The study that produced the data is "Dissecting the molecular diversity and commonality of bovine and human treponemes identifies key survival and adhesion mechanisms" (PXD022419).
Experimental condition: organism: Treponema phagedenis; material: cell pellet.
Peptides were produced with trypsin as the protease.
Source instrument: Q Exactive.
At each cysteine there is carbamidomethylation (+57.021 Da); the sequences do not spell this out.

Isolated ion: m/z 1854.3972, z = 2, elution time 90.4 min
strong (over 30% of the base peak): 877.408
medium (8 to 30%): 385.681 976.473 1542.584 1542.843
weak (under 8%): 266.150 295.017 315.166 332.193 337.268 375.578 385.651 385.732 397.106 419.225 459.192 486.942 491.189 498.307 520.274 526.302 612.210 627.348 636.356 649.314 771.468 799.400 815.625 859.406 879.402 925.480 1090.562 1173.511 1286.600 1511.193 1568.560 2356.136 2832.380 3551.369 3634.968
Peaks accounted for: 266.150 [int. PPA], 315.166 [y3-NH3], 332.193 [y3], 419.225 [y4], 459.192 [int. PMET], 520.274 [y5], 526.302 [int. PPALF], 627.348 [int. PPALFT], 649.314 [y6], 877.408 [y8], 976.473 [y9]
Match: FDLTPPALFTGDNMEISNNDIEALIVPMETSQGK (weak, 60%) or other (weak, 40%)